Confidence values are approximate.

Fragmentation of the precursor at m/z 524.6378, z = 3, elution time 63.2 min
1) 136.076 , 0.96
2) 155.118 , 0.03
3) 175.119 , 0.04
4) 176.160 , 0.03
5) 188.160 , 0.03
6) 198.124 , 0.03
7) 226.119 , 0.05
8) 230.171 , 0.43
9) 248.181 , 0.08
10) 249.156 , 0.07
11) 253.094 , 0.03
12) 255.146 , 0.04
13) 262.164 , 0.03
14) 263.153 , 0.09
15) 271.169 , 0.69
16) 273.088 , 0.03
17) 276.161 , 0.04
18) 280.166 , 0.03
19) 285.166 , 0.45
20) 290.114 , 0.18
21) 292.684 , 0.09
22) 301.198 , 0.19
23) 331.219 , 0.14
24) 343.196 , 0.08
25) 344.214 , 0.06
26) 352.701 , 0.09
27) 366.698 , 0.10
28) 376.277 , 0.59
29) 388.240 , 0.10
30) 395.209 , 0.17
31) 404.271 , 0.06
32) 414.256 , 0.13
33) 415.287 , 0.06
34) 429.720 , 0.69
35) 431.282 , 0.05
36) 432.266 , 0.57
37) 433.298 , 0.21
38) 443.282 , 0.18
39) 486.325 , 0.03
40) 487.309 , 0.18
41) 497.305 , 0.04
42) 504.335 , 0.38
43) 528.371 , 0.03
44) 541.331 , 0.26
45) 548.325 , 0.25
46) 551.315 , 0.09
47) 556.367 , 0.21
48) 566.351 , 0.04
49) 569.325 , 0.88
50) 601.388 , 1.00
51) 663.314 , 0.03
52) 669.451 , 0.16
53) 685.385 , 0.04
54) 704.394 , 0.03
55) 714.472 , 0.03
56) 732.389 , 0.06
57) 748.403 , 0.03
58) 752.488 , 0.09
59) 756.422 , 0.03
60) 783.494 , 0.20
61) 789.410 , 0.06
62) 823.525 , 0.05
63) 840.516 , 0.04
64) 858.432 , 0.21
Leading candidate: (tmt)-NVILM(ox)AHDGK(tmt)
Confidence: near certain, 99%
Mods: a TMT 6/10/11-plex tag on the N-terminus, oxidation on M5 and a TMT 6/10/11-plex tag on K10
Elemental formula: C63[13C]8H120N16[15N]2O19S
Monoisotopic mass: 1570.8907 Da
Intensity explained: 22%
Bond coverage: 9 of 9
Protein match: WD repeat-containing protein 7 (Wdr7, Q920I9)
Position in protein: 1474-1483
Precursor neutral mass: 1570.892 Da
Assignments: 376.277 (y1); 433.298 (y2); 548.325 (y3); 685.385 (y4); 343.196 (y4++); 756.422 (y5); 344.214 (b1); 443.282 (b2); 556.367 (b3); 669.451 (b4); 752.488 (b5-CH4SO); 823.525 (b6-CH4SO); 415.287 (a2); 528.371 (a3); 230.171 (whole tag)

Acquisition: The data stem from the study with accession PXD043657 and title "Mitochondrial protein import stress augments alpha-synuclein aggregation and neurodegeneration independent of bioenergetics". The sample derives from Mus musculus. Conditions of this sample: material: spinal cord, Triton X-100 insoluble fraction; extract: 0.5% Triton X-100 insoluble fraction. Enzymatic digestion was performed using trypsin. Instrument = Orbitrap Fusion Lumos.